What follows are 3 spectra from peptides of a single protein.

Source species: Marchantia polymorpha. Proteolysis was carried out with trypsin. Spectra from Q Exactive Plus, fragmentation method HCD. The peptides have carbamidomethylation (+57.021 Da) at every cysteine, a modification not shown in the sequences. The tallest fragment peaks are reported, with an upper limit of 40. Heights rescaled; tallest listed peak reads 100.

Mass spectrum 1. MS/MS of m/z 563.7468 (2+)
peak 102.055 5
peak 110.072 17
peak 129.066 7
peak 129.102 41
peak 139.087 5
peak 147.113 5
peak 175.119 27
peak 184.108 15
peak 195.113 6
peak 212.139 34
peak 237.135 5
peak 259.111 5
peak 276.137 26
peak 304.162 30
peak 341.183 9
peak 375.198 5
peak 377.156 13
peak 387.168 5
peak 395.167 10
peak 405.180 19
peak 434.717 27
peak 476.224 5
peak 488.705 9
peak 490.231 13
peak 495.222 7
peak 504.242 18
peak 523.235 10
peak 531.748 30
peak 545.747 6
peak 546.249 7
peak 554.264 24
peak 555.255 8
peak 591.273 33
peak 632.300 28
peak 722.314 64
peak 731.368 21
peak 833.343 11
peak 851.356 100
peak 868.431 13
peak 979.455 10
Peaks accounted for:
- 175.119: y1 +R
- 304.162: y2 +E
- 504.242: y4 +AE
- 591.273: y5 +S
- 722.314: y6 +M
- 851.356: y7 +E
- 979.455: y8 +K
- 490.231: y8 2+
- 276.137: b2 +M[Oxidation]K
- 405.180: b3 +E
- 833.343: y7-H2O
- 212.139: b2-CH4SO
- 259.111: b2-NH3
- 341.183: b3-CH4SO
- 387.168: b3-H2O
- 531.748: p-CH4SO 2+
- 102.055: imm. E
Best match: M[Oxidation]KEMSAEER
Confidence: 99%

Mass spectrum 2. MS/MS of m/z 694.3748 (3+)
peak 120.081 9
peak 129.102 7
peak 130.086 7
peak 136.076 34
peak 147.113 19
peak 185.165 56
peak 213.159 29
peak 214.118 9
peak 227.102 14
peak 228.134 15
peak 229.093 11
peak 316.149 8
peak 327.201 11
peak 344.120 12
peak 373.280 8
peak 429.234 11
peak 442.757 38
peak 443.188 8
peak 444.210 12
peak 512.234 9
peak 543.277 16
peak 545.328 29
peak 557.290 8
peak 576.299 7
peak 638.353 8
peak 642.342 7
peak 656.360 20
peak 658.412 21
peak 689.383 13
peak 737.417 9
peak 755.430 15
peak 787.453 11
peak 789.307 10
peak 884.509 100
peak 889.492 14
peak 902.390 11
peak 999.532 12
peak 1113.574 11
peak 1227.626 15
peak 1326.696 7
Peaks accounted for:
- 147.113: y1 +K
- 373.280: y3 +LL
- 545.328: y5 +GD
- 658.412: y6 +I
- 787.453: y7 +E
- 884.509: y8 +P
- 442.757: y8 2+
- 999.532: y9 +D
- 1113.574: y10 +N
- 557.290: y10 2+
- 1227.626: y11 +N
- 1326.696: y12 +V
- 213.159: b2 +LV
- 429.234: b4 +TD
- 656.360: b7 +VGA
- 755.430: b8 +V
- 129.102: y1-H2O
- 130.086: y1-NH3
- 638.353: b7-H2O
- 737.417: b8-H2O
- 185.165: a2
- 214.118: int. VN
- 227.102: int. PE
- 228.134: int. VGA
- 229.093: int. NN
- 316.149: int. VTD
- 327.201: int. VGAV
- 344.120: int. NND
- 443.188: int. VNND
- 512.234: int. PEIGD
Best match: LVTDVGAVVNNDPEIGDLLK
Confidence: 99%

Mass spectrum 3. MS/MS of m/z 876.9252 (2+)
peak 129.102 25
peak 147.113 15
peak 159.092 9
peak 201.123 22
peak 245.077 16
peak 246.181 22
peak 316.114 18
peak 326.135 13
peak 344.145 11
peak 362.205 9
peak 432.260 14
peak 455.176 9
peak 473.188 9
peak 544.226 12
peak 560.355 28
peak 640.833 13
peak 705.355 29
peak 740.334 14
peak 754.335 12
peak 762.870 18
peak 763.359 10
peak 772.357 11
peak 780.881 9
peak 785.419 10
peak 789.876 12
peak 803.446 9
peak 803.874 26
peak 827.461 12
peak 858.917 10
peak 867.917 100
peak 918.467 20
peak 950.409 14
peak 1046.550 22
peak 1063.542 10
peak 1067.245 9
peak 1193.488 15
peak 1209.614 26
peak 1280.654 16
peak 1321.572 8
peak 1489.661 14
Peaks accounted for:
- 147.113: y1 +K
- 246.181: y2 +V
- 432.260: y3 +W
- 560.355: y4 +K
- 803.446: y6 +QD
- 918.467: y7 +D
- 1046.550: y8 +K
- 1209.614: y9 +Y
- 1280.654: y10 +A
- 640.833: y10 2+
- 705.355: y11 2+ +E
- 762.870: y12 2+ +D
- 344.145: b3 +EVD
- 473.188: b4 +E
- 544.226: b5 +A
- 950.409: b8 +YKD
- 1193.488: b10 +QD
- 1321.572: b11 +K
- 754.335: b12 2+ +W
- 803.874: b13 2+ +V
- 129.102: y1-H2O
- 785.419: y6-H2O
- 326.135: b3-H2O
- 455.176: b4-H2O
- 1489.661: b12-H2O
- 201.123: a2
- 867.917: p-H2O 2+
- 245.077: int. DE
- 316.114: int. DEA
- 159.092: imm. W
Best match: EVDEAYKDQDKWVK
Confidence: 99%

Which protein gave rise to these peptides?
Alpha-1,4 glucan phosphorylase (AXG93_1335s1250, A0A176W7D3).

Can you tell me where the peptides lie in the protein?
MKEMSAEER (602-610), LVTDVGAVVNNDPEIGDLLK (637-656), EVDEAYKDQDKWVK (802-815).

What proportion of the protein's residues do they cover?
They cover 5% of the protein, 43 of its 849 residues.